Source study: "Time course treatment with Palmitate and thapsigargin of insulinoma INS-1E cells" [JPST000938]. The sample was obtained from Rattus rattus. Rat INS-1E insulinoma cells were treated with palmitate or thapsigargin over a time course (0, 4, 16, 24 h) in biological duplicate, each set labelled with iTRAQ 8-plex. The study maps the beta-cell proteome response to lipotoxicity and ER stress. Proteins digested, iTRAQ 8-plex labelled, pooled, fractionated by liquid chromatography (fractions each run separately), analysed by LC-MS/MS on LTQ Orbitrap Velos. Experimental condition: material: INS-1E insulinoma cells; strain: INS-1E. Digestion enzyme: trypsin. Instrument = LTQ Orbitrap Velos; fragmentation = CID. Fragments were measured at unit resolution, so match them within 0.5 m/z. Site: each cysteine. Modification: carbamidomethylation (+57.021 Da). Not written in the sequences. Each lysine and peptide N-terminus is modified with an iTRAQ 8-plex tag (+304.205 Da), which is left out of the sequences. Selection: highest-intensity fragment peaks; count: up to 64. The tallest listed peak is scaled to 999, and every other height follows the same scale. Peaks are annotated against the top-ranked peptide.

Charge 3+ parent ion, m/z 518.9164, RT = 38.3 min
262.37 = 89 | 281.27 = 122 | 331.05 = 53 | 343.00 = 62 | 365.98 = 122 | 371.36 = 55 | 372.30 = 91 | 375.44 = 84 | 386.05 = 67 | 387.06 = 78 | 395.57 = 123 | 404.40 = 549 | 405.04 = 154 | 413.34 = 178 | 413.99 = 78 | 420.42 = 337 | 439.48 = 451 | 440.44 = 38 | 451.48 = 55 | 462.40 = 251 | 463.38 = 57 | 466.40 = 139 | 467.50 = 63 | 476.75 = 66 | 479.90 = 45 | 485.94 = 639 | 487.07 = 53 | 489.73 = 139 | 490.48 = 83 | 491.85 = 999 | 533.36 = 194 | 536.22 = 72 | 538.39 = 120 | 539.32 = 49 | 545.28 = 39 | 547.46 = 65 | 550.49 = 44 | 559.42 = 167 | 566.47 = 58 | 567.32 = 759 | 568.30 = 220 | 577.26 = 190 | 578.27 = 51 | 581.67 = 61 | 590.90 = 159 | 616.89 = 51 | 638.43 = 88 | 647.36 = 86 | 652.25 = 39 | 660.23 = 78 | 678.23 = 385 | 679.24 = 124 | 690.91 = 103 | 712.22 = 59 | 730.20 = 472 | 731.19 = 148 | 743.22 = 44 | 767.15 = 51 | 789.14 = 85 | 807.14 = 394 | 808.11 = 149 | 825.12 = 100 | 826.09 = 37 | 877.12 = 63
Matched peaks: 262.37 y2, 375.44 y3, 462.40 y4, 577.26 y5, 678.23 y6, 413.34 y7++, 420.42 b1, 567.32 b2, 730.20 b3, 489.73 b5++, 547.46 b6++, 590.90 b7++, 647.36 b8++, 690.91 b9++, 538.39 b6-H2O++, 638.43 b8-H2O++, 463.38 y4 M+1, 578.27 y5 M+1, 679.24 y6 M+1, 731.19 b3 M+1
Rank 1: DFYM[Oxidation]TDSISR
Estimated confidence: 99%
Not ruled out: none
Modified residues: oxidation on M4; Theoretical neutral mass: 1553.7339 Da; Precursor mass error: -4.2 ppm; Backbone bonds with an ion: 9 of 9; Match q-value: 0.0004; Measured neutral mass: 1553.727 Da; Order not fixed by the main ion series: none